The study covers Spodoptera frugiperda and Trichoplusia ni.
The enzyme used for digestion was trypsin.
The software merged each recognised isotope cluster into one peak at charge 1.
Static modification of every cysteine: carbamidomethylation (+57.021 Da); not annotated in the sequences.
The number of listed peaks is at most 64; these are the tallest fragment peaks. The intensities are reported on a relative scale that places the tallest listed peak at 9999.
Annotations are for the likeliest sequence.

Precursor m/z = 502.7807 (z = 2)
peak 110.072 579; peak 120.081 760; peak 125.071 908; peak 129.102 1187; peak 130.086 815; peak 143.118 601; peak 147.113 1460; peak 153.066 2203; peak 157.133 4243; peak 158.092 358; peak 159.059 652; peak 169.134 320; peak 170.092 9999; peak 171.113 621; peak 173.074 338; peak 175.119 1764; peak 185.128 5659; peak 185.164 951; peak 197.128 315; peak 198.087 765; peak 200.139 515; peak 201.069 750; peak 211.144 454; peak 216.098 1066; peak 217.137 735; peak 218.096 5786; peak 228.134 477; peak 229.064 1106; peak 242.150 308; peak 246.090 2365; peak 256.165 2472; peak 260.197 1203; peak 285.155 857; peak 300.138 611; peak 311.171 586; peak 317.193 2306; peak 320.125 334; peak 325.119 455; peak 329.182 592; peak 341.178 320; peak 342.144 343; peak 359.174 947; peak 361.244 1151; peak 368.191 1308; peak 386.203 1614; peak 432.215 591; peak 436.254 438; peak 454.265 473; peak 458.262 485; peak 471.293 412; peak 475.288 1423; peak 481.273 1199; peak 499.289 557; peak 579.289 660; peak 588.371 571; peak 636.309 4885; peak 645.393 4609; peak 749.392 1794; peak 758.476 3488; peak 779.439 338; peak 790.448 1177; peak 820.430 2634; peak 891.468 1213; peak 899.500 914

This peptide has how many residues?
A total of 10 residues.

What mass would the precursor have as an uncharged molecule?
1003.547 Da, from (m/z − 1.00728) × 2.

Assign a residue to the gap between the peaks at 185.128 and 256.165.
Delta = 71.037; match: alanine (A) (residue mass 71.037).

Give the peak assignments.
y1: 175.12
y3: 317.19
y4: 432.22
y5: 579.29
y6: 636.31
y7: 749.39
y8: 820.43
y9: 891.47
b2: 185.13
b3: 256.17
y1-NH3: 158.09
a2: 157.13
internal-ALG: 242.15
internal-GFD: 320.13
immonium F: 120.08

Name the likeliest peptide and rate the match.
LAALGFDAAR
How sure: 99%